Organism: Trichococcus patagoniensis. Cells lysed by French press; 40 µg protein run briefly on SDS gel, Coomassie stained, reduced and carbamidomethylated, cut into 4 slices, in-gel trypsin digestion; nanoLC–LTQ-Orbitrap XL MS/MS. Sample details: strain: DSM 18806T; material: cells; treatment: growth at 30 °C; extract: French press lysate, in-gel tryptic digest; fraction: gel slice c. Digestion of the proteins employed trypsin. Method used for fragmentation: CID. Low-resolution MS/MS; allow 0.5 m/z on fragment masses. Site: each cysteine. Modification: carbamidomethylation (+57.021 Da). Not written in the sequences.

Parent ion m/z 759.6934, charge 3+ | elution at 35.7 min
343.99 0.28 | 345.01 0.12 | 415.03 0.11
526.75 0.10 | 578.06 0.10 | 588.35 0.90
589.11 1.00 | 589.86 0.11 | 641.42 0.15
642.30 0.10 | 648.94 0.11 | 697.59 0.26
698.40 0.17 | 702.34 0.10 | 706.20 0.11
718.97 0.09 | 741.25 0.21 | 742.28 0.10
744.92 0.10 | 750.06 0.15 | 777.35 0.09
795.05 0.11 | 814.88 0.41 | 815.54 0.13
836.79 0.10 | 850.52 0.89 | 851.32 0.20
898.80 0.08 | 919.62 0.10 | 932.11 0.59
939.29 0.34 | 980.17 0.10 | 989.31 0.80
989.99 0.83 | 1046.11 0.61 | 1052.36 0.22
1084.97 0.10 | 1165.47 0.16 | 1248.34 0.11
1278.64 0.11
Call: ADIDYAW[Dioxidation]EEADTTYGKLGVK
Certainty: 35%
Other candidates: anything else (confidence 65%)
Peak annotations:
850.52 → y15++
989.31 → y17++
1046.11 → y18++
932.11 → y16++
814.88 → y14++
641.42 → y12++
706.20 → y13++
415.03 → b4+
578.06 → b5+